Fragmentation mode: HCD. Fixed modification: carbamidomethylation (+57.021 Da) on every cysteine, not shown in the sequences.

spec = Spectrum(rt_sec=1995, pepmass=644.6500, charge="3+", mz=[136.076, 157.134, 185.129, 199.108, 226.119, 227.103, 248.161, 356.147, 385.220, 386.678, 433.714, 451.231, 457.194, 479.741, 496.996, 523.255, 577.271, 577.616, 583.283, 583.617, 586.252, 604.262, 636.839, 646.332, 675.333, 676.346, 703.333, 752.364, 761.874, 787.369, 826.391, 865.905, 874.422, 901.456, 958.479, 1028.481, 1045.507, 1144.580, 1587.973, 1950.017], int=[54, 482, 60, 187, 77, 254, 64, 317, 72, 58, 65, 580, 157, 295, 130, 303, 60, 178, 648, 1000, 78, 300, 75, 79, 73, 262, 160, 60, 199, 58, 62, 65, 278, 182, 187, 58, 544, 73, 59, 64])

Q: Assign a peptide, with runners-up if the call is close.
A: ALPEETFVSGPQYQHTK
Estimated probability: 0.90

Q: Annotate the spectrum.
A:
248.161 → y2
385.220 → y3
676.346 → y5
901.456 → y7
451.231 → y7++
958.479 → y8
479.741 → y8++
1045.507 → y9
523.255 → y9++
1144.580 → y10
646.332 → y11++
874.422 → y15++
583.283 → y15+++
185.129 → b2
787.369 → y6-NH3
1028.481 → y9-NH3
752.364 → y13-H2O++
865.905 → y15-NH3++
157.134 → a2
199.108 → internal PE-CO
226.119 → internal PQ
227.103 → internal PE
356.147 → internal PEE
457.194 → internal PEET
604.262 → internal PEETF
703.333 → internal PEETFV
136.076 → Imm-Y
583.617 → y15+++ isotope